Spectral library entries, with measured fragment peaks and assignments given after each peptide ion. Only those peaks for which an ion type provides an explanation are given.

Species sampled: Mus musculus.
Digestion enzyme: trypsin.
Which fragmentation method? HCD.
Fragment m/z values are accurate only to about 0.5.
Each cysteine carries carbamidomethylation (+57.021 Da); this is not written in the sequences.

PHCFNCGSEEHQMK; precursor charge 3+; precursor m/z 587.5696
110.15 : 0.21 imm. H
129.14 : 0.34 y1-18
147.12 : 0.32 y1
235.16 : 0.78 b2
328.85 : 0.26 b5^2
395.22 : 0.25 b3
406.10 : 0.16 y3
444.65 : 0.24 y7^2
473.32 : 0.29 y8^2
543.28 : 0.49 y4
553.37 : 0.36 y9^2
555.54 : 1.00 y13^3
656.23 : 0.19 b5
742.45 : 0.18 b12^2
764.04 : 0.48 y12^2
801.28 : 0.35 y6
832.60 : 0.16 y13^2
888.36 : 0.28 y7
945.35 : 0.22 y8
Confidence: secure

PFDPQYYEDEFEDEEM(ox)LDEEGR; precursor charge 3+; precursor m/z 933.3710
120.07 : 0.72 imm. F
136.15 : 0.54 imm. Y
175.16 : 0.16 y1
217.08 : 0.19 a2
232.10 : 0.46 y2
245.12 : 0.35 b2
360.20 : 0.99 b3
361.14 : 0.70 y3
362.20 : 0.17 y3 13C
433.23 : 0.12 y7^2
472.20 : 0.15 y4-18
490.21 : 0.55 y4
491.24 : 0.18 y4 13C
585.26 : 0.48 b5
586.20 : 0.17 b5 13C
588.23 : 0.14 y5-17
605.25 : 1.00 y5
606.30 : 0.26 y5 13C
718.31 : 0.59 y6
719.28 : 0.22 y6 13C
748.29 : 0.78 b6
749.32 : 0.39 b6 13C
865.35 : 0.40 y7
866.34 : 0.19 y7 13C
911.37 : 0.41 b7
912.43 : 0.26 b7 13C
927.39 : 0.16 precursor-18^3
Confidence: secure